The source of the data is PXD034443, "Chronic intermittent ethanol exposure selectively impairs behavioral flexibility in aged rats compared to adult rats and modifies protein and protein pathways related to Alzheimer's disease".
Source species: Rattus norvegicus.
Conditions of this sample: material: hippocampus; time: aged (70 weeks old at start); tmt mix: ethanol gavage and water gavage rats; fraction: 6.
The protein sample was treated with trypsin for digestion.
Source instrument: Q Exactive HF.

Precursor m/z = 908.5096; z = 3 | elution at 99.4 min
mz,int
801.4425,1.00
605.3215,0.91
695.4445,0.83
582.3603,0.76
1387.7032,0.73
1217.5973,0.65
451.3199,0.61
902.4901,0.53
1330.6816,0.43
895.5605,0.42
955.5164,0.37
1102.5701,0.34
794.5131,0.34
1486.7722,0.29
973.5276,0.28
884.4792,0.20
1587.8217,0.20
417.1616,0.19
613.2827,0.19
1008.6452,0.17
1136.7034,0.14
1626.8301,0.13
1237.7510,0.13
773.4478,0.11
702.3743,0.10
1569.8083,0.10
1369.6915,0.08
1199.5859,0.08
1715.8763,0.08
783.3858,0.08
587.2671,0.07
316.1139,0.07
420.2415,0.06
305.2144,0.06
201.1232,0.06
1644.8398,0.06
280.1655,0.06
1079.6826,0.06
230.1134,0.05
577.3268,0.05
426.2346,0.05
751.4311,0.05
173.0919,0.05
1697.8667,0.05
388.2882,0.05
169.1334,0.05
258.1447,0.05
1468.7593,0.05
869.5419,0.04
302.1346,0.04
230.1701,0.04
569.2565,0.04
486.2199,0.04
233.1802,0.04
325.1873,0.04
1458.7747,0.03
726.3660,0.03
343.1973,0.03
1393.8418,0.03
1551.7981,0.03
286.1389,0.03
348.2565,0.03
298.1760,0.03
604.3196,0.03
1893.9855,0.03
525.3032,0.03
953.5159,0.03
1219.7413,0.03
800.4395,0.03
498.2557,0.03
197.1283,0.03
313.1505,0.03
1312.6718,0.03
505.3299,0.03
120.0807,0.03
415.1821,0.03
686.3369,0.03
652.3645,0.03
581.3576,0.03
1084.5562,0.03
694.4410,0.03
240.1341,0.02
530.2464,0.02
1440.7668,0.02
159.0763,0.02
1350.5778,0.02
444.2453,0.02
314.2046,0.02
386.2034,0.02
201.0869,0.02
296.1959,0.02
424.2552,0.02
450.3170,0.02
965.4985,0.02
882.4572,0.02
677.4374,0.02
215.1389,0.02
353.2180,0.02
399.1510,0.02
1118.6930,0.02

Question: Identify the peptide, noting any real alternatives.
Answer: (tmtpro)-DGQPVTAEDLGVTGALTVLMK(tmtpro) 99%

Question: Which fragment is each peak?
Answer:
mz,ion
159.0763,internal TG
169.1334,internal PV-CO
173.0919,internal TA
197.1283,internal PV
201.0869,internal AE
201.1232,internal VT
215.1389,internal LT
230.1134,internal TGA
240.1341,internal GVT-H2O
258.1447,internal GVT
280.1655,internal PVT-H2O
286.1389,internal DLG
296.1959,internal LTV-H2O
298.1760,internal PVT
302.1346,internal TAE
305.2144,whole tag
314.2046,internal LTV
316.1139,internal AED
325.1873,internal QPV
343.1973,internal TGAL
415.1821,internal EDLG
417.1616,internal TAED
420.2415,b1+
426.2346,internal QPVT
451.3199,y1+
498.2557,internal PVTAE
577.3268,a3+
582.3603,y2+
605.3215,b3+
613.2827,internal PVTAED
677.4374,y3-H2O+
695.4445,y3+
702.3743,b4+
773.4478,a5+
794.5131,y4+
801.4425,b5+
884.4792,b6-H2O+
895.5605,y5+
902.4901,b6+
955.5164,b7-H2O+
973.5276,b7+
1008.6452,y6+
1079.6826,y7+
1084.5562,b8-H2O+
1102.5701,b8+
1118.6930,y8-H2O+
1136.7034,y8+
1199.5859,b9-H2O+
1217.5973,b9+
1219.7413,y9-H2O+
1237.7510,y9+
1312.6718,b10-H2O+
1330.6816,b10+
1369.6915,b11-H2O+
1387.7032,b11+
1393.8418,y11+
1458.7747,a12+
1468.7593,b12-H2O+
1486.7722,b12+
1569.8083,b13-H2O+
1587.8217,b13+
1626.8301,b14-H2O+
1644.8398,b14+
1697.8667,b15-H2O+
1715.8763,b15+

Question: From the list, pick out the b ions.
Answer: b1, b3, b4, b5, b6, b7, b8, b9, b10, b11, b12, b13, b14 and b15.

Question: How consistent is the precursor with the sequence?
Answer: Against the calculated m/z of 908.5097, the error is -0.1 ppm.

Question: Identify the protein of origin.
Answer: Monofunctional C1-tetrahydrofolate synthase, mitochondrial (Mthfd1l, B2GUZ3), residues 638 to 658; it is shared, with other genes numbering 1.